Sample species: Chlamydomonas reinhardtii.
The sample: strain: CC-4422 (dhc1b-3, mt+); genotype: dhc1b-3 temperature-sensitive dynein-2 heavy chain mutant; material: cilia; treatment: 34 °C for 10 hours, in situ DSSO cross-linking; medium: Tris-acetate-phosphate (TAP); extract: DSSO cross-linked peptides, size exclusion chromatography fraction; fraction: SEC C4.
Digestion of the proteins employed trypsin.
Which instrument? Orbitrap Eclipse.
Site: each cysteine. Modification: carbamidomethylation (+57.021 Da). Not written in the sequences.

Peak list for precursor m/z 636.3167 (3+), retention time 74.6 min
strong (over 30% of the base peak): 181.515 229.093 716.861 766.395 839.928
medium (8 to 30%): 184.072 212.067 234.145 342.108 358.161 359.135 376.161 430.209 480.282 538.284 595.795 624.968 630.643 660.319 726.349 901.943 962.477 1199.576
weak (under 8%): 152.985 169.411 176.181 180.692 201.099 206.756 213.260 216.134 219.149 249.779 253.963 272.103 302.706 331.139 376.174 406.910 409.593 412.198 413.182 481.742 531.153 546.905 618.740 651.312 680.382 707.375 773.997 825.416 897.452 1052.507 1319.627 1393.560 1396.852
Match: NNFVLEDLHVMDFVSK (confident)
Modifications: none
Calculated mass: 1905.9295 Da
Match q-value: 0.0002
Measured neutral mass: 1905.928 Da
Peak annotations: {"234.145": "y2", "480.282": "y4", "726.349": "y6", "825.416": "y7", "962.477": "y8", "481.742": "y8²⁺", "538.284": "y9²⁺", "595.795": "y10²⁺", "1319.627": "y11", "660.319": "y11²⁺", "716.861": "y12²⁺", "766.395": "y13²⁺", "839.928": "y14²⁺", "229.093": "b2", "376.161": "b3", "216.134": "y2-H2O", "651.312": "y11-H2O²⁺", "212.067": "b2-NH3", "359.135": "b3-NH3", "201.099": "a2", "630.643": "parent-NH3³⁺", "358.161": "internal-LED"}